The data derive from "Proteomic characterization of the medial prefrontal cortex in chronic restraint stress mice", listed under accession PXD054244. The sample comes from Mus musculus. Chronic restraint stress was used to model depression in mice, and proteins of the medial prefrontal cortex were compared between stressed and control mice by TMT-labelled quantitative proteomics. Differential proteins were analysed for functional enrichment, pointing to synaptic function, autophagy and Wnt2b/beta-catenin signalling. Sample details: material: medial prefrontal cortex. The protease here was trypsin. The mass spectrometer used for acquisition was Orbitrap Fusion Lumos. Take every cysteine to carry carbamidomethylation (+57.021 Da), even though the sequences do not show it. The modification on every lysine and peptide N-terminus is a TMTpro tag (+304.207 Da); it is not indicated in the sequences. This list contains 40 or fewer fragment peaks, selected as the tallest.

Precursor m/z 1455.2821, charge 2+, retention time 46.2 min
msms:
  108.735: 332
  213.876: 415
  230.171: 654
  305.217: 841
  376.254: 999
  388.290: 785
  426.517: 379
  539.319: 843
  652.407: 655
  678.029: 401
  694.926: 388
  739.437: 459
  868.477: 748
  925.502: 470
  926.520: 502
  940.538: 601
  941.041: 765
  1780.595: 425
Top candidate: AYLSEGPYYVKPVATTAVEGAD
Confidence: 90%
Modifications: only the fixed ones
Precursor mass error: +4.8 ppm
From protein: 26S proteasome non-ATPase regulatory subunit 5 (Psmd5, Q8BJY1)
Position in protein: 483-504
Neutral mass: 2908.550 Da
Assigned peaks: 376.254 -> b1+, 539.319 -> b2+, 652.407 -> b3+, 739.437 -> b4+, 868.477 -> b5+, 925.502 -> b6+, 940.538 -> b11++, 305.217 -> intact tag, 941.041 -> b11++ isotope